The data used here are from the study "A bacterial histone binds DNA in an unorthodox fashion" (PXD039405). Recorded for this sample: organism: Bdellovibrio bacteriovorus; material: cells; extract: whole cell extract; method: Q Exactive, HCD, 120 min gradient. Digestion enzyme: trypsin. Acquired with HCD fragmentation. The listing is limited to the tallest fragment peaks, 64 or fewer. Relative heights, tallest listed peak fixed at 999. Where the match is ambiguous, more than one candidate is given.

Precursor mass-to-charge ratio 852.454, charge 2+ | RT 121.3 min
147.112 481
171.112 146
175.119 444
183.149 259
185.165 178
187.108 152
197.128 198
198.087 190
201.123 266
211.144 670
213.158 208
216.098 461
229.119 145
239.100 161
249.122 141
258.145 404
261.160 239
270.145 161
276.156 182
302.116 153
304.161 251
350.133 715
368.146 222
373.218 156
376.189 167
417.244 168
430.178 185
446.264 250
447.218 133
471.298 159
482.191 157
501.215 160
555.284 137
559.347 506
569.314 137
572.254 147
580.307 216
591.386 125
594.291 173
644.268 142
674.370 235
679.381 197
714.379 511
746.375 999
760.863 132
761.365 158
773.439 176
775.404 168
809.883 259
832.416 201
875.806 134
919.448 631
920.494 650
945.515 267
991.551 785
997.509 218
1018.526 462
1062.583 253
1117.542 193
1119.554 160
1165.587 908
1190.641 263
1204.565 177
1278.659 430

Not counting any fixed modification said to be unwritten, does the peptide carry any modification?
Reportable modification: yes; oxidation on M5.

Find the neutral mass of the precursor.
Evaluating 2 × (m/z − 1.00728) gives 1702.893 Da.

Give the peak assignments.
y1 = 147.112; a2 = 185.165; b2 = 213.158; y2-H2O = 258.145; y2 = 276.156; internal-PGM[+15.9949] = 302.116; internal-PGM[+15.9949]Q = 430.178; y4 = 446.264; internal-PGM[+15.9949]QA = 501.215; y5 = 559.347; y6 = 674.370; y14-CH4SO²⁺ = 714.379; y14²⁺ = 746.375; y7 = 773.439; y8 = 920.494; y9 = 991.551; y10 = 1062.583; y11 = 1190.641

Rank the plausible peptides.
- VLPGM[+15.9949]QAAFVDIGLEK (confidence 0.99)

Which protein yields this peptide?
Ribonuclease G (AZI87_06735, A0A162GTG9, Bdellovibrio bacteriovorus), residues 49 to 64 (shared; other genes: 2).

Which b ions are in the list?
b2.

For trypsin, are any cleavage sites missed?
None were missed.

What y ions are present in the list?
y1, y2, y4, y5, y6, y7, y8, y9, y10, y11 and y14.